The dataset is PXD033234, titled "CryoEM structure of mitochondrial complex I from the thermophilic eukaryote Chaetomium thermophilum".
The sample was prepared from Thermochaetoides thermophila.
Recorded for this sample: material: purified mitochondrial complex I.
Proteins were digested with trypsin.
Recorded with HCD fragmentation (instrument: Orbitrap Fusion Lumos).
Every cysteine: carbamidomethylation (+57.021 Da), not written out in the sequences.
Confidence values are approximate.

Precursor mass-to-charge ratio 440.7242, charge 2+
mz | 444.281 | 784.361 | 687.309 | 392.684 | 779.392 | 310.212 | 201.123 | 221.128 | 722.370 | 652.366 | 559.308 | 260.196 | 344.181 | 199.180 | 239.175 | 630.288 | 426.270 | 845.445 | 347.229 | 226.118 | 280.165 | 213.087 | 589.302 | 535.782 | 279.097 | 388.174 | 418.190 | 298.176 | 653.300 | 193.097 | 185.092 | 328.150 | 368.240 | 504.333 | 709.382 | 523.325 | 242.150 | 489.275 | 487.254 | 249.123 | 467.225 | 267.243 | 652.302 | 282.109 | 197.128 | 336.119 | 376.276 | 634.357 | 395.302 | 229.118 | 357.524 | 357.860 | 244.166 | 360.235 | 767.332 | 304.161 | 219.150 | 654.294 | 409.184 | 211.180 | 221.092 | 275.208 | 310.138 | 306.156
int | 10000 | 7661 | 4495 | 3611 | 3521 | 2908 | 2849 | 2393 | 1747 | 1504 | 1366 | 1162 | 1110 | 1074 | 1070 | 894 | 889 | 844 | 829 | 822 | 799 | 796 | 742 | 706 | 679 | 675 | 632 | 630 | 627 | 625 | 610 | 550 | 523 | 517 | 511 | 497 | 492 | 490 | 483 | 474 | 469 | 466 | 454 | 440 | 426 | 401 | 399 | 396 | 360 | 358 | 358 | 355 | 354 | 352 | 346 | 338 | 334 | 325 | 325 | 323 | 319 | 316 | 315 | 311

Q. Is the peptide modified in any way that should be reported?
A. No, none.

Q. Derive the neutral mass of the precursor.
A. Subtract 1.00728 from the m/z and multiply the result by 2: 879.434 Da.

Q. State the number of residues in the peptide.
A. 8 amino acid residues.

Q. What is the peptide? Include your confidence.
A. TGYDPSLK - almost certain, 99%

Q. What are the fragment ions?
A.
- 260.196: y2
- 280.165: internal PSL-H2O
- 298.176: internal PSL
- 336.119: internal GYD
- 347.229: y3
- 426.270: y4-H2O
- 444.281: y4
- 559.308: y5
- 722.370: y6
- 779.392: y7